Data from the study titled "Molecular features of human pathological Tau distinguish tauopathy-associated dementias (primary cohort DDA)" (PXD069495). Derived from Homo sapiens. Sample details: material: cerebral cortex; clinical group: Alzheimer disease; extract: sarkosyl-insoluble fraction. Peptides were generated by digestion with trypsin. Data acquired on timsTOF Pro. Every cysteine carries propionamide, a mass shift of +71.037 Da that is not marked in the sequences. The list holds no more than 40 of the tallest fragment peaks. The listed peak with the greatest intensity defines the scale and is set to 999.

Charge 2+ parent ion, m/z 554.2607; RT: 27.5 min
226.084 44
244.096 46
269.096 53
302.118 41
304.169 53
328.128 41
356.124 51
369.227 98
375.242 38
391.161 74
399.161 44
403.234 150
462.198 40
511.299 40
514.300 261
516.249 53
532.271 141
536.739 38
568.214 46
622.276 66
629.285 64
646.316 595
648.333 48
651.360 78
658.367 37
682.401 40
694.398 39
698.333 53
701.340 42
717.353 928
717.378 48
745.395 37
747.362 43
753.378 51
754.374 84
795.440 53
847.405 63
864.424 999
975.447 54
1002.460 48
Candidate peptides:
* DQFANEVER, 99%
Modifications: none; Chemical formula: C46H70N14O18; Theoretical neutral mass: 1106.4993 Da; Error: +6.9 ppm; Bond coverage: 5 of 8; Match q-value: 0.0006; From protein: Dehydrogenase/reductase SDR family member 6 (BDH2, Q9BUT1); Species: Homo sapiens; Observed mass: 1106.507 Da; Order not fixed by the main ion series: D1-Q2, V7-R9
Assignments:
ion	m/z
y3 +VER	403.234
y4 +E	532.271
y5 +N	646.316
y6 +A	717.353
y7 +F	864.424
b2 +DQ	244.096
b3 +F	391.161
b4 +A	462.198
y5-NH3	629.285
y7-NH3	847.405
y8-NH3	975.447
b2-H2O	226.084